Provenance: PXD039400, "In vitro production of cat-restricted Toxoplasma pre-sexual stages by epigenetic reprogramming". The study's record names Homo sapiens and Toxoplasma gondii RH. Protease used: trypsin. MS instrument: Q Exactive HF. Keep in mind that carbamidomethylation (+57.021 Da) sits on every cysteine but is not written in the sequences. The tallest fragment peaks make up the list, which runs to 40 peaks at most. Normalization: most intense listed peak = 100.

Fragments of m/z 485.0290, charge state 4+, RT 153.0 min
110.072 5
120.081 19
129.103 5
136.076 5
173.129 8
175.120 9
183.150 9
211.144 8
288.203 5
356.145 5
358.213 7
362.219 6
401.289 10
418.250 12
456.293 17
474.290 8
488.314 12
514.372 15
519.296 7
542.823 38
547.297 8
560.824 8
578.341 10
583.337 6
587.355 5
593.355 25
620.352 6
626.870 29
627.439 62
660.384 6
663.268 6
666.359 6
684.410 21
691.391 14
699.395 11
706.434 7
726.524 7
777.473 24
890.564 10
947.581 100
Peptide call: GAQAFPLPAHGLAIHALPR
Assignment confidence: 99%
Next best: none close
Modified residues: none; Formula: C90H141N27O21; Precursor mass error: +3.8 ppm; Share of listed intensity explained: 60%; Bonds covered: 10 of 18; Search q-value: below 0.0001; Neutral mass: 1936.087 Da
Ions assigned: {"110.072": "immonium H", "120.081": "immonium F", "175.120": "y1", "183.150": "internal PL-CO", "211.144": "internal PL", "358.213": "internal FPL", "362.219": "y10+++", "418.250": "y12+++", "456.293": "y4", "474.290": "y9++", "542.823": "y10++", "547.297": "internal PAHGLA", "578.341": "y11++", "593.355": "y5", "626.870": "y12++", "706.434": "y6", "777.473": "y7", "890.564": "y8", "947.581": "y9"}